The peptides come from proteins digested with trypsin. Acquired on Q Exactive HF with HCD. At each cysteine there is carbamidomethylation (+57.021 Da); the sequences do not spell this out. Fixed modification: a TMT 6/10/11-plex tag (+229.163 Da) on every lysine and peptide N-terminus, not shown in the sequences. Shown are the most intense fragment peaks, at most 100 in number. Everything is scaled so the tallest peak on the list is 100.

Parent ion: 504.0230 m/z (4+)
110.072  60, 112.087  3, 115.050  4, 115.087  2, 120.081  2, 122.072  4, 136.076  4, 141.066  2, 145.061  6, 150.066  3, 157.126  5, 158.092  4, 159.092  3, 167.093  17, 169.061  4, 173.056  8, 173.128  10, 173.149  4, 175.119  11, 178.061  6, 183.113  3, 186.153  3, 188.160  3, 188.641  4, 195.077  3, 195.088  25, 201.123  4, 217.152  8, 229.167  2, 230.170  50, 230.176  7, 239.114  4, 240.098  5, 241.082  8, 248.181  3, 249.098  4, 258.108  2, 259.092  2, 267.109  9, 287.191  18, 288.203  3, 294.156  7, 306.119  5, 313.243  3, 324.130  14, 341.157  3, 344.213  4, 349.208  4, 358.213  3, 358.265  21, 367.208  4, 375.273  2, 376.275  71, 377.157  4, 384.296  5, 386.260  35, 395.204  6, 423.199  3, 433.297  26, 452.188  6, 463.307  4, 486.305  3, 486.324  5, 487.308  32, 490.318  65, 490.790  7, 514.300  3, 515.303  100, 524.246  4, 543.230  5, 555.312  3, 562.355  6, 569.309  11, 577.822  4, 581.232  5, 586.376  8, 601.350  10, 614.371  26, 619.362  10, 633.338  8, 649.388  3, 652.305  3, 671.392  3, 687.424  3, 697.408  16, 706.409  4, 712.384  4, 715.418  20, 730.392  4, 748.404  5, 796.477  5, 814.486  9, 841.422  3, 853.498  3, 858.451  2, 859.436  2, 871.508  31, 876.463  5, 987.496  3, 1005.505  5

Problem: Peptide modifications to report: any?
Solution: Negative.

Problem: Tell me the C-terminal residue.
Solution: Lysine, i.e. K.

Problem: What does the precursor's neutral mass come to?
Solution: Applying (m/z − 1.00728) × 4 yields 2012.063 Da.

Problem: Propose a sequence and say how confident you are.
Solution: GVEVTVGHEQEEGGK
How sure: very high
Runners-up: nothing close

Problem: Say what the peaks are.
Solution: 110.072 (imm H), 115.050 (int GG), 167.093 (int GH-CO), 173.128 (int VT-CO), 183.113 (int VT-H2O), 188.641 (y1++), 195.088 (int GH), 201.123 (int VT), 217.152 (y2++), 230.170 (whole tag), 239.114 (int HE-CO), 240.098 (int EQ-H2O), 241.082 (int EE-H2O), 249.098 (int HE-H2O), 258.108 (int EQ), 259.092 (int EE), 267.109 (int HE), 287.191 (b1+), 294.156 (int VGH), 306.119 (int GHE-H2O), 324.130 (int GHE), 358.265 (a2+), 376.275 (y1+), 386.260 (b2+), 395.204 (int TVGH), 423.199 (int VGHE), 433.297 (y2+), 452.188 (int GHEQ), 487.308 (a3+), 490.318 (y3+), 515.303 (b3+), 569.309 (b9++), 586.376 (a4+), 601.350 (y4-H2O+), 614.371 (b4+), 619.362 (y4+), 633.338 (b10++), 687.424 (a5+), 697.408 (b5-H2O+), 715.418 (b5+), 730.392 (y5-H2O+), 748.404 (y5+), 796.477 (b6-H2O+), 814.486 (b6+), 853.498 (b7-H2O+), 858.451 (y6-H2O+), 859.436 (y6-NH3+), 871.508 (b7+), 876.463 (y6+), 987.496 (y7-H2O+), 1005.505 (y7+)

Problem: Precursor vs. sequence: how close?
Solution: The theoretical m/z is 504.0218, which gives an error of +2.4 ppm.

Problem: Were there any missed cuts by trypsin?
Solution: No site was missed.

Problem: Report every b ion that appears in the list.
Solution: b1, b2, b3, b4, b5, b6, b7, b9 and b10.